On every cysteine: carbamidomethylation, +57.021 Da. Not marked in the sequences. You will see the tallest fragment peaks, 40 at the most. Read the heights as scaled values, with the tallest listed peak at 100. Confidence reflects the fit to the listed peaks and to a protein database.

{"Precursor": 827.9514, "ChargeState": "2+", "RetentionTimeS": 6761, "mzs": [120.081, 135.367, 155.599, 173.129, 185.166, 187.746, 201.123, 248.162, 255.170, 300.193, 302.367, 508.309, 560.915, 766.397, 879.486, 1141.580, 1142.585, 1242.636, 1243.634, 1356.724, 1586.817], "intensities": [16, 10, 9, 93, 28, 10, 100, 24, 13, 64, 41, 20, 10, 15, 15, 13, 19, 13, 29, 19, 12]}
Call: SIVLTDFLEEFITK
Match confidence: secure, 99%
Chemical formula: C78H123N15O24
Calculated mass: 1653.8865 Da
Mass error: +1.0 ppm
Intensity explained: 65%
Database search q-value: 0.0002
Protein match: Protein SOV1, mitochondrial (SOV1, Q04748)
Protein's organism: Saccharomyces cerevisiae
Precursor neutral mass: 1653.888 Da
Fragment ions:
imm F 120.081
a2 173.129
b2 201.123
y2 248.162
b3 300.193
y4 508.309
y6 766.397
y7 879.486
y9 1141.580
y10 1242.636

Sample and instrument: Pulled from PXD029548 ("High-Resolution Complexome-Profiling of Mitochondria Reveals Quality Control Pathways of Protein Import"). Sample organism: Saccharomyces cerevisiae. Conditions of this sample: material: isolated mitochondria; extract: digitonin-solubilised protein complexes, blue native gel slice; fraction: gel slice 113. Cleavage enzyme: trypsin. The measurements were made on Orbitrap Exploris 480.